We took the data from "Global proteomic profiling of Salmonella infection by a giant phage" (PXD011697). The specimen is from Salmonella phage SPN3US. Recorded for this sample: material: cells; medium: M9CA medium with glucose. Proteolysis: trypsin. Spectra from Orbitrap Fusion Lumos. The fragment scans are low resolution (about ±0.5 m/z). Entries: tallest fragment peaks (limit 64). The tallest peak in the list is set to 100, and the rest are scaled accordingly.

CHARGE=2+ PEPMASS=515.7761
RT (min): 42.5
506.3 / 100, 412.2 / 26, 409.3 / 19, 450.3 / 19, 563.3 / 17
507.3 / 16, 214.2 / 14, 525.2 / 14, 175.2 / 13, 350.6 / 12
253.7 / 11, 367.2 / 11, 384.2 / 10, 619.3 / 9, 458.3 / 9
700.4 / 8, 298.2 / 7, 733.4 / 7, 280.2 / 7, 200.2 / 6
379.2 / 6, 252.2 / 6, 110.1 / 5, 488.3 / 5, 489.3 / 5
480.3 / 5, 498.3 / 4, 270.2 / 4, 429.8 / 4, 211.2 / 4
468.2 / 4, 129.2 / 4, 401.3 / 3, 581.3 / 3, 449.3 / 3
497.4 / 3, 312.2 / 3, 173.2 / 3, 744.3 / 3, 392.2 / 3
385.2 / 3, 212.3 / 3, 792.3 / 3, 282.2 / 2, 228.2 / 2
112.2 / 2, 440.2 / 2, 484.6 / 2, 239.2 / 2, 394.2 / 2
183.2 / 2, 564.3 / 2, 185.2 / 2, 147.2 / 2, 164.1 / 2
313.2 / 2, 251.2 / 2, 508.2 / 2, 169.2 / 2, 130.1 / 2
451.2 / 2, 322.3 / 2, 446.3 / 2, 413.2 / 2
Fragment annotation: [(175.2, "y1 +R"), (312.2, "y2 +H"), (409.3, "y3 +P"), (506.3, "y4 +P"), (253.7, "y4 2+"), (619.3, "y5 +L"), (733.4, "y6 +N"), (367.2, "y6 2+"), (112.2, "b1 +[Gln->pyro-Glu]-Q"), (298.2, "b3 +SV"), (412.2, "b4 +N"), (525.2, "b5 +L"), (392.2, "y3-NH3"), (488.3, "y4-H2O"), (280.2, "b3-H2O"), (394.2, "b4-H2O"), (270.2, "a3"), (384.2, "a4"), (110.1, "imm H"), (413.2, "b4 isotope")]
Assignment: [Gln->pyro-Glu]-QSVNLPPHR - 0.99
Modifications: cyclisation to pyroglutamate on the N-terminus | Formula: C45H71N15O13 | Calculated monoisotopic mass: 1029.5356 Da | Mass error: +2.0 ppm | Share of listed intensity explained: 56% | Precursor neutral mass: 1029.538 Da | Order not fixed by the main ion series: S2-V3